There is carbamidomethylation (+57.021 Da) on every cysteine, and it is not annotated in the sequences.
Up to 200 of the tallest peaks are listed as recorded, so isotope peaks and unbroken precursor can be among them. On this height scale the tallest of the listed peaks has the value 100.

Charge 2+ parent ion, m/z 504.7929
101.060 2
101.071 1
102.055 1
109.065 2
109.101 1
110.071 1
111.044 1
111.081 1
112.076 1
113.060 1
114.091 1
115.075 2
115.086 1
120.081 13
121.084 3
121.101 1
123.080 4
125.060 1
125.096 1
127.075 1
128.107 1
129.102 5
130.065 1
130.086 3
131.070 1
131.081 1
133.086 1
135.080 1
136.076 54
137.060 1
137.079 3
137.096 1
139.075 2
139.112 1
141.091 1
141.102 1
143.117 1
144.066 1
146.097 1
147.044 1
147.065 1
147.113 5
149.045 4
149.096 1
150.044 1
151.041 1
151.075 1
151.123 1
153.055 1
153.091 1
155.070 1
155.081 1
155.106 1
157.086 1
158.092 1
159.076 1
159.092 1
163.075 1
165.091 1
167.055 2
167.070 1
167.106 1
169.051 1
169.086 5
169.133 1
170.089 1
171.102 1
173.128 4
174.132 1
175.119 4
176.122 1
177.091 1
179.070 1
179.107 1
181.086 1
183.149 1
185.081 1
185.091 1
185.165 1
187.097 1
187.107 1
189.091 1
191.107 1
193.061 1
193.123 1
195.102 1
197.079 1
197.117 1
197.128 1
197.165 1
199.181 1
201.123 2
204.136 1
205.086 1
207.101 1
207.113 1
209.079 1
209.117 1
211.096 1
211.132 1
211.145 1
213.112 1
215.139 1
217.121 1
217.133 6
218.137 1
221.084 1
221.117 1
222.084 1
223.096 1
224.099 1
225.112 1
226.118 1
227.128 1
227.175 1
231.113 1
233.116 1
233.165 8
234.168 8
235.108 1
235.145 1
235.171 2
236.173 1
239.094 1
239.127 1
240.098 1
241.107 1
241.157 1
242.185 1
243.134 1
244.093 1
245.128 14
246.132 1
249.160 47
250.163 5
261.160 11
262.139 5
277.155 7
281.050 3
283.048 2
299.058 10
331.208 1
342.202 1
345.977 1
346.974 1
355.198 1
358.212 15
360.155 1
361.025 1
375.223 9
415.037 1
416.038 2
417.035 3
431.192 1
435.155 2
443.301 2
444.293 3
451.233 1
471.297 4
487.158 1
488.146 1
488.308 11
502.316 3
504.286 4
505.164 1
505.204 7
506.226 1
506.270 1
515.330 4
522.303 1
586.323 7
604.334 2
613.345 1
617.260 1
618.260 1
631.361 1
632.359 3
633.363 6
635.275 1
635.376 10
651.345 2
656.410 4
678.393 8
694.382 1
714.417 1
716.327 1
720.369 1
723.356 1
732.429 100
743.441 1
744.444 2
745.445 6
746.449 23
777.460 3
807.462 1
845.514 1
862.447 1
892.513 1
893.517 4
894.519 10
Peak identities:
| m/z | ion |
|---|---|
| 120.08 | immonium F |
| 121.08 | immonium F M+1 |
| 129.10 | y1-H2O |
| 130.09 | y1-NH3 |
| 136.08 | immonium Y |
| 137.08 | immonium Y M+1 |
| 147.11 | y1 |
| 183.15 | internal LP-CO |
| 199.18 | internal IL-CO |
| 211.15 | internal LP |
| 217.13 | internal PF-CO |
| 218.14 | internal PF-CO M+1 |
| 227.18 | internal IL |
| 233.17 | internal FI-CO |
| 245.13 | internal PF |
| 246.13 | internal PF M+1 |
| 249.16 | a2 |
| 250.16 | a2 M+1 |
| 261.16 | internal FI |
| 262.14 | y2 |
| 277.16 | b2 |
| 342.20 | internal ILD |
| 358.21 | internal LPF |
| 375.22 | y3 |
| 471.30 | internal LPFI |
| 488.31 | y4 |
| 586.32 | internal PFILD |
| 635.38 | y5 |
| 714.42 | y6-H2O |
| 732.43 | y6 |
| 845.51 | y7 |
Best hit: YLPFILDK - 99%
Monoisotopic mass: 1007.5692 Da
Precursor error: +2.1 ppm
Matched intensity: 60%
Cleavages seen: 7 of 7
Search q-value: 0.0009
Order not fixed by the main ion series: none

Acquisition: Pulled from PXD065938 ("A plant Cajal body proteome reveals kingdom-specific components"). organism=Nicotiana benthamiana. Experimental condition: material: leaf nuclear fractions and isolated Cajal bodies; extract: fluorescence-activated sorted nuclei and particles, crosslink reversed; method: label-free, Orbitrap Exploris 480, top20 HCD; pooled peak list. Protease: trypsin. Fragments with a clear isotope pattern were recalculated as singly charged ions.